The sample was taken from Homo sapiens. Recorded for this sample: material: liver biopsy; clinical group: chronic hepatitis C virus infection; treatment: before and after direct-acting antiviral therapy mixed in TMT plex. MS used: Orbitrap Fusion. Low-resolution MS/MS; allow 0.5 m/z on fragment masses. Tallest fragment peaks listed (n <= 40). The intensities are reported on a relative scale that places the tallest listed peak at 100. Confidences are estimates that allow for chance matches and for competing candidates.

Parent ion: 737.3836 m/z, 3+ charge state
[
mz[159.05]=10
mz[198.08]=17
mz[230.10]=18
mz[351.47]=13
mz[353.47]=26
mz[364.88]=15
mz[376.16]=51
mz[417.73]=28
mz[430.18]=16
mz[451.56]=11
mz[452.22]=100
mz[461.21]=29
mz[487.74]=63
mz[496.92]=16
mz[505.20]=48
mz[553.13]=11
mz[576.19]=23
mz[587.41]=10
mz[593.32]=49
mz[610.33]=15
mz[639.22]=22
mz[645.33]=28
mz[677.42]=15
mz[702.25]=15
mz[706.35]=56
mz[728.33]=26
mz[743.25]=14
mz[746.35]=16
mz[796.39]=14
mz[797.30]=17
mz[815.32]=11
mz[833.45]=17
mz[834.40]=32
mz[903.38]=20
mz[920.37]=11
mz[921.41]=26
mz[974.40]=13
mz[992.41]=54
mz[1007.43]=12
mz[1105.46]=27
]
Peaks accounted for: 376.16: y1 | 430.18: b2 | 461.21: b6(2+) or y7-98(2+) | 505.20: y2 | 553.13: y8(2+) or b8(2+) | 576.19: y3 | 593.32: b3 | 645.33: y10(2+) or y4-98 | 706.35: b4 | 743.25: y4 | 746.35: y5-98 | 833.45: y6-98 | 834.40: b5 | 903.38: b6-18 | 920.37: y7-98 | 921.41: b6 | 974.40: b7-18 | 992.41: b7 | 1007.43: y8-98 | 1105.46: y8 or b8
Top hit: [TMT6plex]-TVYLQSALSSSTS[Phospho]AEK[TMT6plex]
Chance of being right: 65%
Other candidates: [TMT6plex]-TVYLQSALSSST[Phospho]SAEK[TMT6plex] (15%); [TMT6plex]-TVYLQSALSSS[Phospho]TSAEK[TMT6plex] (10%); [TMT6plex]-TVYLQSALSS[Phospho]STSAEK[TMT6plex] (5%)
Too few site-determining ions to place the modification firmly.
Organism: Homo sapiens
Measured neutral mass: 2209.129 Da